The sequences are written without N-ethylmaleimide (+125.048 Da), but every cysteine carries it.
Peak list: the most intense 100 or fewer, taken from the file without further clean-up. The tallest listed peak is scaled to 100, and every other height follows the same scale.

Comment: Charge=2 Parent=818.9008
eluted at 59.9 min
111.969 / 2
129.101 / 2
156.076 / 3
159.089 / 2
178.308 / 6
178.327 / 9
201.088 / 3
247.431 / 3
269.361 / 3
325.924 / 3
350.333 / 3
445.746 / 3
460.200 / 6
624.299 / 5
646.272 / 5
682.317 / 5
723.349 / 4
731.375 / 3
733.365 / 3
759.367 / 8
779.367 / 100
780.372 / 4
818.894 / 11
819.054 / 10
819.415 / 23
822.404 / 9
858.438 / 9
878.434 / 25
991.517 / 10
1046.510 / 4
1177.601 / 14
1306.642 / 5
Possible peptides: {"ASTAEWIVPPTAEQH": 0.99}
Intensity explained: 68%; Cleavages seen: 7 of 14; Species: Rhodotorula toruloides; Order not fixed by the main ion series: A1-A4, P10-Q14
What each peak is: y1 at 156.076 | immonium W at 159.089 | int(AE) at 201.088 | b5 at 460.200 | int(PPTAEQ) at 624.299 | b6 at 646.272 | y6 at 682.317 | a7 at 731.375 | b7 at 759.367 | y7 at 779.367 | y7 13C at 780.372 | b8 at 858.438 | y8 at 878.434 | y9 at 991.517 | y10 at 1177.601 | y11 at 1306.642

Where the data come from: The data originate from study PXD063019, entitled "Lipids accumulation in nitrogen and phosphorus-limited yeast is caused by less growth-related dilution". Species in the dataset: Yarrowia lipolytica and Rhodotorula toruloides. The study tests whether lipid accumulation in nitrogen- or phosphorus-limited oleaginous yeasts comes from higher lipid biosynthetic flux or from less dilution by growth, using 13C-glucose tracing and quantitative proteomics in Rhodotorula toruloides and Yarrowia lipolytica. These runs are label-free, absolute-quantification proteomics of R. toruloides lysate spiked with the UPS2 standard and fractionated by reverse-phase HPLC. Recorded for this sample: strain: IFO0880; material: cells; method: label-free data-dependent acquisition, Orbitrap Fusion Lumos. Protein digestion was performed with trypsin. Fragmentation by HCD.